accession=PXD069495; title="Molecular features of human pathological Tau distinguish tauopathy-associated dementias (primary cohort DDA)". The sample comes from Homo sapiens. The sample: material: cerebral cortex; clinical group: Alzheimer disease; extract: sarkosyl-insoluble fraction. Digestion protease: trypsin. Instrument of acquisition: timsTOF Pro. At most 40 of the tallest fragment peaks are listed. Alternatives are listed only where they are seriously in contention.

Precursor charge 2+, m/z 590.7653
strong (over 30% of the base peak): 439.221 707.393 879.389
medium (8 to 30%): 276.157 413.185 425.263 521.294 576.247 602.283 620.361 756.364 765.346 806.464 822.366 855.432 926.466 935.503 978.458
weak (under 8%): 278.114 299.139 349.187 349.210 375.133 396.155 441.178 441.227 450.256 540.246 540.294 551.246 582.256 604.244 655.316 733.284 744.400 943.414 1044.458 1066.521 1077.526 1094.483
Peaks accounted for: 276.157: y2, 439.221: y3, 602.283: y4, 765.346: y5, 822.366: y6, 879.389: y7, 978.458: y8, 278.114: internal GGY, 441.178: internal GGYY
Candidate peptides: {"SDVGGYYYEK": "near certain"}
Mods: none; Formula: C54H73N11O19; Error: +6.5 ppm; Organism: Homo sapiens; Termini: one end was not made by the enzyme